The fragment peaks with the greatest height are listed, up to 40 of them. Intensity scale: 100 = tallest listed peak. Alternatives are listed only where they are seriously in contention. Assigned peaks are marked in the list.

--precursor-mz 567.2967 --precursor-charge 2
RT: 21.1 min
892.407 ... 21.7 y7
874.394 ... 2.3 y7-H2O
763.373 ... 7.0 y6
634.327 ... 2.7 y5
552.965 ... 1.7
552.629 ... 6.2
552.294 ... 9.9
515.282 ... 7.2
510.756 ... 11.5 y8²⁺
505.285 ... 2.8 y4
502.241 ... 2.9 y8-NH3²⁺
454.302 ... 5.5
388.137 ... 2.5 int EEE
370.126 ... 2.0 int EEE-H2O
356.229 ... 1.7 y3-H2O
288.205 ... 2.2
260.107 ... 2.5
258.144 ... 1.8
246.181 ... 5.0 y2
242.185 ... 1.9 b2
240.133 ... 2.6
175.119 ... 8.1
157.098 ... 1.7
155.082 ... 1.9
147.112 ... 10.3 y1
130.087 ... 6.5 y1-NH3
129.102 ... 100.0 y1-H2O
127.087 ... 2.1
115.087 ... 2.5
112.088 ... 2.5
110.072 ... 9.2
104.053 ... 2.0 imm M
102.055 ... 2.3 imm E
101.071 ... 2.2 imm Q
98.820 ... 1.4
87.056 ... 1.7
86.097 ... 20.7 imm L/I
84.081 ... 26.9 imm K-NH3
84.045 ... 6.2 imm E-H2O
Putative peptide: IKEEEMQVK
ID confidence: 0.99
Lower-ranked matches: -
PTMs: none
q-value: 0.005
Observed mass: 1132.579 Da
Order not fixed by the main ion series: M6-Q7

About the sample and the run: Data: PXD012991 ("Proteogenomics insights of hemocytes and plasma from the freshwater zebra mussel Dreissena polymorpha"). Sample organism: Dreissena polymorpha. The proteins were cleaved with trypsin. For these measurements the instrument was Q Exactive.